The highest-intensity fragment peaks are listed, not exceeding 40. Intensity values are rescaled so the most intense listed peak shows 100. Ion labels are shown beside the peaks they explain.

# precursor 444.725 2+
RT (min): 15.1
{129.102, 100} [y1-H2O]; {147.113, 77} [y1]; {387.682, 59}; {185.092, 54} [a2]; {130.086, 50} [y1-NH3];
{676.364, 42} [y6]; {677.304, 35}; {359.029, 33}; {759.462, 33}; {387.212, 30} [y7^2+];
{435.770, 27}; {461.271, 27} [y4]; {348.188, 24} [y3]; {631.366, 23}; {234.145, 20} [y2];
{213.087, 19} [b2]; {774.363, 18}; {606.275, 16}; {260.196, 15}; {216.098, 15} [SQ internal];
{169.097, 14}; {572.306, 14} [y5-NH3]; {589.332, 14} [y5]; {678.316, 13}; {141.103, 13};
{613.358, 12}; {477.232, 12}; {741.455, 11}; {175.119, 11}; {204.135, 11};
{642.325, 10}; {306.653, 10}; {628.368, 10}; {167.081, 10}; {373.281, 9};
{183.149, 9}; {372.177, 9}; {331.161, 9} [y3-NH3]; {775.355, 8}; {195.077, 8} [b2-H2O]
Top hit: DPSQLNSK [99%]
Theoretical neutral mass: 887.4349 Da
Matched intensity: 54%
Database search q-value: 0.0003
Protein's organism: Homo sapiens
Neutral mass: 887.435 Da
Stretches of unproven order: none

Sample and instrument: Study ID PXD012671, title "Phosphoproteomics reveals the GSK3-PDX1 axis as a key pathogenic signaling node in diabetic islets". Species in the dataset: Homo sapiens and Mus musculus. Sample conditions: material: pancreatic islets. The protease here was trypsin. Fragmentation by HCD; spectra measured on Q Exactive.